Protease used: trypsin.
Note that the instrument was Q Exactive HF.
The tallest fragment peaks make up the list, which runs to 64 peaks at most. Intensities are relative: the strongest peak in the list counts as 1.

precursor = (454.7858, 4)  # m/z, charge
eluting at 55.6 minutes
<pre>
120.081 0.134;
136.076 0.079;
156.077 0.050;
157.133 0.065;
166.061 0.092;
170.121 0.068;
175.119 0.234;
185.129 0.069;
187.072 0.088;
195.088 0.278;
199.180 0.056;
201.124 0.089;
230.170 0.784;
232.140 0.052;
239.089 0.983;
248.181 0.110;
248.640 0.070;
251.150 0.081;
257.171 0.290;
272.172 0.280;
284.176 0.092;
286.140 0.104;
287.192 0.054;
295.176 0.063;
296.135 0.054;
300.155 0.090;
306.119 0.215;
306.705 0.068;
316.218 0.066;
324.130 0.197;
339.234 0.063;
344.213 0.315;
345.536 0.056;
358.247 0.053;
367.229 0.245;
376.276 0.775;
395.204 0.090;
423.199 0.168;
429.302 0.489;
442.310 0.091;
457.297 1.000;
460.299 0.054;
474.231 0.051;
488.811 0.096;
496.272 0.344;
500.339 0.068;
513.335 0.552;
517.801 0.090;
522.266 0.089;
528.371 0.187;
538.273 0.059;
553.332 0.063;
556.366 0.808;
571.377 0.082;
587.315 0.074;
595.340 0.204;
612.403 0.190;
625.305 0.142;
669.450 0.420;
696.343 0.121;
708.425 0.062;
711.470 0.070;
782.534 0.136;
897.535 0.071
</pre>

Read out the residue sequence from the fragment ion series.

The neutral mass of the precursor (m/z 454.7858, 4+) is 1815.114 Da.

y ions: C-terminus first, starting mass water plus a proton (19.018):
y1 376.276: +357.258 = K(+229.16)
y2 513.335: +137.059 = H
y3 612.403: +99.068 = V
y4 711.470: +99.067 = V
y? 897.535: +186.065 = possibly W, or A + D, or E + G (order not shown)
What remains between the final y ion and the whole peptide (MH+)? 918.59 = a gap, not read here

b ions: N-terminus first, starting mass one proton (1.007):
b1 287.192: +286.185 = G with the terminal +229.16
b2 344.213: +57.021 = G
b3 457.297: +113.084 = L/I
b4 556.366: +99.069 = V
b5 669.450: +113.084 = L/I
b6 782.534: +113.084 = L/I

Given the precursor mass, the b ion at 782.534 and the y ion at 897.535 break bonds that are 137.06 apart: H

Reading, N- to C-terminus: (tmt)-GGLVLLH[gap 186.065]VVHK(tmt) (unresolved stretches are given as masses). Any L could be I.

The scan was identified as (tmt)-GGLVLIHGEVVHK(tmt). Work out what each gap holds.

- GE: calculated 186.064, observed 186.065
The peptide's calculated mass is 1815.114 Da.

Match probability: 0.99
Annotated peaks: 457.297: b3 | 556.366: b4 | 230.170: cleaved tag | 376.276: y1 | 513.335: y2 | 429.302: a3 | 669.450: b5 | 344.213: b2 | 257.171: y2(2+) | 195.088: int(HG) | 306.119: int(HGE-H2O) | 324.130: int(HGE) | 612.403: y3 | 528.371: a4 | 423.199: int(HGEV) | 782.534: b6 | 286.140: int(GEV) | 488.811: b8(2+) | 517.801: y7(2+) | 187.072: int(GE) | 251.150: int(IH) | 897.535: y6 | 711.470: y4 | 306.705: y3(2+) | 316.218: a2 | 553.332: b9(2+) | 345.536: y7(3+) | 460.299: b7(2+) | 287.192: b1